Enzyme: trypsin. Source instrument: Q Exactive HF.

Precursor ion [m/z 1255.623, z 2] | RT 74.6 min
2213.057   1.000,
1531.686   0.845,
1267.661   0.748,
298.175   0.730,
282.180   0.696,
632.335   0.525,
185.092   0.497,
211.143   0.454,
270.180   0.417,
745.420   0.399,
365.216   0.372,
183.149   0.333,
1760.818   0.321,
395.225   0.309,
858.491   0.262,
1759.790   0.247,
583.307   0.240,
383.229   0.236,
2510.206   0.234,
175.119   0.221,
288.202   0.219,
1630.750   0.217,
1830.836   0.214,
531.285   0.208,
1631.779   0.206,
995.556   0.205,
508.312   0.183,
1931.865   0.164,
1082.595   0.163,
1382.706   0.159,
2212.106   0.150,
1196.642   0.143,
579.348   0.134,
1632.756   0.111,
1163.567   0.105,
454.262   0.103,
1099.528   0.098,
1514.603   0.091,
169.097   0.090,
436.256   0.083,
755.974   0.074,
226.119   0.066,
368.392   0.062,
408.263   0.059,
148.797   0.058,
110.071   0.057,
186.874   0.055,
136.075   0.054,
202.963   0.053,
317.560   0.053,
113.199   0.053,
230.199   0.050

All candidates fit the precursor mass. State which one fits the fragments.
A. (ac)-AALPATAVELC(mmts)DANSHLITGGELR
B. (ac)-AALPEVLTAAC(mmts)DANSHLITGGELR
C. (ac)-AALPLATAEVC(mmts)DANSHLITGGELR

Result: C, (ac)-AALPLATAEVC(mmts)DANSHLITGGELR. The number of matched b and y ions is 17 for A, 17 for B and 23 for C.

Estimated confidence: 99%
Labelled peaks: 175.119 = y1 +R, 288.202 = y2 +L, 531.285 = y5 +GGE, 632.335 = y6 +T, 745.420 = y7 +I, 858.491 = y8 +L, 995.556 = y9 +H, 1082.595 = y10 +S, 1196.642 = y11 +N, 1267.661 = y12 +A, 1382.706 = y13 +D, 1531.686 = y14 +C(mmts), 1630.750 = y15 +V, 1759.790 = y16 +E, 1830.836 = y17 +A, 1931.865 = y18 +T, 2213.057 = y21 +PLA, 1163.567 = y22²⁺ +L, 185.092 = b2 +(ac)-AA, 298.175 = b3 +L, 395.225 = b4 +P, 508.312 = b5 +L, 579.348 = b6 +A, 270.180 = a3, 183.149 = internal LP-CO, 211.143 = internal LP, 282.180 = internal ALP, 383.229 = internal PLAT, 454.262 = internal PLATA, 583.307 = internal PLATAE, 110.071 = H immonium